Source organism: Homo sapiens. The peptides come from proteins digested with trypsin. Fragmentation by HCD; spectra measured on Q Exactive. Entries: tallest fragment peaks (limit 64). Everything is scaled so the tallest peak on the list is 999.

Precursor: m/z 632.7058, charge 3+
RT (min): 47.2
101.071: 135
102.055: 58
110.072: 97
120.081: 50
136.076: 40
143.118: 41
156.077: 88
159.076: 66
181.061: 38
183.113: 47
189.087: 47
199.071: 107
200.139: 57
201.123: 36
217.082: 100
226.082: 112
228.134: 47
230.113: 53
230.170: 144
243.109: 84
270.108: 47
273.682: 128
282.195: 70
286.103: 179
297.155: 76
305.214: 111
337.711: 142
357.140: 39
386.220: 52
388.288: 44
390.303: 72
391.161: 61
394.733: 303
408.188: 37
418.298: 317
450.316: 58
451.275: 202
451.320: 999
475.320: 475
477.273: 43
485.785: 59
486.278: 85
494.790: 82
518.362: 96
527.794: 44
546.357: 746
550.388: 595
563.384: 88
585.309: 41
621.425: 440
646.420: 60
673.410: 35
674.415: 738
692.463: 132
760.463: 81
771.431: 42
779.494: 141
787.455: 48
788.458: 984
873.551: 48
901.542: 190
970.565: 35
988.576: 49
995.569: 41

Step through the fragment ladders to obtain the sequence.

The precursor at m/z 632.7058, charge 3+, has a neutral mass of 1895.096 Da.

y ladder, read from the C-terminal end, beginning with water plus a proton (19.018):
y1 451.320: +432.302 = K(+304.21)
y2 550.388: +99.068 = V
y3 621.425: +71.037 = A
y4 692.463: +71.038 = A
y5 779.494: +87.031 = S
y7 995.569: +216.075 = a gap, perhaps D + T, or E + S
Between the last y ion and the whole peptide (MH+): 900.53 = residues left unassigned

The b ions, taken from the N-terminus, build up from a proton (1.007):
b1 418.298: +417.291 = L/I with the terminal +304.21
b2 475.320: +57.022 = G
b3 546.357: +71.037 = A
b4 674.415: +128.058 = Q
b5 788.458: +114.043 = N
b6 901.542: +113.084 = L/I
b7 988.576: +87.034 = S

Joining the ladders at b 988.576 and y 779.494: 129.04 = E

Assigned peptide (+304.21)-LGAQNLSESAAVK(+304.21), theoretical mass 1895.097 Da. The mass differences alone cannot distinguish L from I.

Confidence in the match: confident, 99%
Peak labels: 101.071 -> imm(Q) | 102.055 -> imm(E) | 159.076 -> SA internal | 183.113 -> LS-H2O internal | 189.087 -> SE-CO internal | 199.071 -> SE-H2O internal | 200.139 -> NL-CO internal | 201.123 -> LS internal | 217.082 -> SE internal | 228.134 -> NL internal | 230.113 -> SAA internal | 243.109 -> QN internal | 305.214 -> tag ion | 390.303 -> a1 | 418.298 -> b1 | 451.320 -> y1 | 475.320 -> b2 | 518.362 -> a3 | 546.357 -> b3 | 550.388 -> y2 | 621.425 -> y3 | 646.420 -> a4 | 674.415 -> b4 | 692.463 -> y4 | 760.463 -> a5 | 771.431 -> b5-NH3 | 779.494 -> y5 | 788.458 -> b5 | 873.551 -> a6 | 901.542 -> b6 | 970.565 -> b7-H2O | 988.576 -> b7 | 995.569 -> y7